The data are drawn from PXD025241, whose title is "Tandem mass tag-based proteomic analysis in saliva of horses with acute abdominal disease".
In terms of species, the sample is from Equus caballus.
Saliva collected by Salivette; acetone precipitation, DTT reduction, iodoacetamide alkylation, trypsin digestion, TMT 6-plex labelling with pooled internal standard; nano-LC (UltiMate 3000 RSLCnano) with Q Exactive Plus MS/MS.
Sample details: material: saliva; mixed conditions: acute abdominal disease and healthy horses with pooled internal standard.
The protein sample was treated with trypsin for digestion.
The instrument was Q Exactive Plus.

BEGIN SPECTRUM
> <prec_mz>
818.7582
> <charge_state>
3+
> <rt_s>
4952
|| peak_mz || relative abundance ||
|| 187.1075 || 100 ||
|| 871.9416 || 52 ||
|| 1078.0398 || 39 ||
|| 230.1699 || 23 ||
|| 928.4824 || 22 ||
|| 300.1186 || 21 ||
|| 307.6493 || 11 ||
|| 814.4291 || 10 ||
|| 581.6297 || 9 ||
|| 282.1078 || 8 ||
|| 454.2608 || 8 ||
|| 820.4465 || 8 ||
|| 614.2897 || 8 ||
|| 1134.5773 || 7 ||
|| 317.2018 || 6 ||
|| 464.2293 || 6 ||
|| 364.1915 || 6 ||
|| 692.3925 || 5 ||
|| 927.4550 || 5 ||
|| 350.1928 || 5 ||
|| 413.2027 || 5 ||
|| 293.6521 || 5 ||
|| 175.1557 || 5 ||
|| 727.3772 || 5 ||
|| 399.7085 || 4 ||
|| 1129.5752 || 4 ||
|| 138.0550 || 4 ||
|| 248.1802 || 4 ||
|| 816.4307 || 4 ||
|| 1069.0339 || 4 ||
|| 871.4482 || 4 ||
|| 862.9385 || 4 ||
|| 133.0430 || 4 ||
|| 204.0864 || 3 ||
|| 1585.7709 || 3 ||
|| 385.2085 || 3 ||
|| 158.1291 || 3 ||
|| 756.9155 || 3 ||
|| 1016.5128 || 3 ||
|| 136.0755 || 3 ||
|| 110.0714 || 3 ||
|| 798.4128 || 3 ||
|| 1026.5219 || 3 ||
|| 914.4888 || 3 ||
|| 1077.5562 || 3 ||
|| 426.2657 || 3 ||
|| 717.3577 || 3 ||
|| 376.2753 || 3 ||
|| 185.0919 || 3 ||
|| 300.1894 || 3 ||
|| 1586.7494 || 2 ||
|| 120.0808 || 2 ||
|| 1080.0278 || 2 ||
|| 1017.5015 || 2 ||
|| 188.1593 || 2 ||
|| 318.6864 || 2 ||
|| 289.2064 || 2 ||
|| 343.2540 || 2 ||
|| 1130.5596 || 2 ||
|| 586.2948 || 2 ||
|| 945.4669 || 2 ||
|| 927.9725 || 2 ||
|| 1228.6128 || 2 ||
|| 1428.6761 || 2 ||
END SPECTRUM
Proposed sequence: (+229.16)-SHC(+57.02)IAEVK(+229.16)EDDLPSDLPA, probability 99%
Matched intensity: 79%; Source protein: Albumin (ALB, P35747); Protein positions: 310-327; Taxon: Equus caballus; Specificity: one end was not made by the enzyme
Interpreted peaks: 110.0714 -> Imm-H | 133.0430 -> Imm-C(cam) | 185.0919 -> internal PS | 187.1075 -> y2 | 230.1699 -> intact tag | 282.1078 -> internal PSD-H2O | 289.2064 -> a1 | 300.1186 -> internal PSD | 300.1894 -> y3 | 307.6493 -> b3²⁺ | 317.2018 -> b1 | 364.1915 -> b4²⁺ | 399.7085 -> b5²⁺ | 413.2027 -> internal DLPS | 426.2657 -> a2 | 454.2608 -> b2 | 464.2293 -> b6²⁺ | 586.2948 -> a3 | 614.2897 -> b3 | 692.3925 -> b8²⁺ | 717.3577 -> internal K(+229.16)EDD | 727.3772 -> b4 | 756.9155 -> b9²⁺ | 798.4128 -> b5 | 814.4291 -> b10²⁺ | 862.9385 -> b11-H2O²⁺ | 871.9416 -> b11²⁺ | 927.4550 -> b6 | 928.4824 -> b12²⁺ | 1026.5219 -> b7 | 1069.0339 -> b15-H2O²⁺ | 1078.0398 -> b15²⁺ | 1134.5773 -> b16²⁺